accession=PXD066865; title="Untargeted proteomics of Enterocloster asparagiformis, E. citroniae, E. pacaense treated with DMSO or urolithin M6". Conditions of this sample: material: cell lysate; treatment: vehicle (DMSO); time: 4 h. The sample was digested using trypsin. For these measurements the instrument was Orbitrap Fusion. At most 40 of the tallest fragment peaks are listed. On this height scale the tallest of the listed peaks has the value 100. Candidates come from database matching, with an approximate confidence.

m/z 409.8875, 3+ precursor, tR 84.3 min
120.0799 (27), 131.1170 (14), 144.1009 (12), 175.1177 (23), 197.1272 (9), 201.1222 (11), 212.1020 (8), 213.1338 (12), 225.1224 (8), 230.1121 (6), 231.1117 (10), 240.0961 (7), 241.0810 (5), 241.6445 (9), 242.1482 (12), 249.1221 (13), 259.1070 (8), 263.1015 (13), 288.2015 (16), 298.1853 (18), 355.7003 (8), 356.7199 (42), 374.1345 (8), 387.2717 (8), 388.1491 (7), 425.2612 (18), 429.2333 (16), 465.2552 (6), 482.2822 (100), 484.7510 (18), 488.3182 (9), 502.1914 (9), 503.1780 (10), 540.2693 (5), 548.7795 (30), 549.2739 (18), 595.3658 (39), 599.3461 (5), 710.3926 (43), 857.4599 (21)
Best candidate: IQEFDIGHLR
Posterior probability: 0.99
Modifications: none
Theoretical neutral mass: 1226.6408 Da
Matched intensity: 69%
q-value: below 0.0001
Observed mass: 1226.641 Da
Annotated peaks: {"Imm-F": 120.0799, "y1": 175.1177, "y3 2+": 213.1338, "b2-NH3": 225.1224, "y4 2+": 241.6445, "b2": 242.1482, "FD internal": 263.1015, "y2": 288.2015, "y5 2+": 298.1853, "y6 2+": 355.7003, "y3": 425.2612, "y7 2+": 429.2333, "y4-NH3": 465.2552, "y4": 482.2822, "y8-H2O 2+": 484.7510, "y9-H2O 2+": 548.7795, "y9-NH3 2+": 549.2739, "y5": 595.3658, "y6": 710.3926, "y7": 857.4599}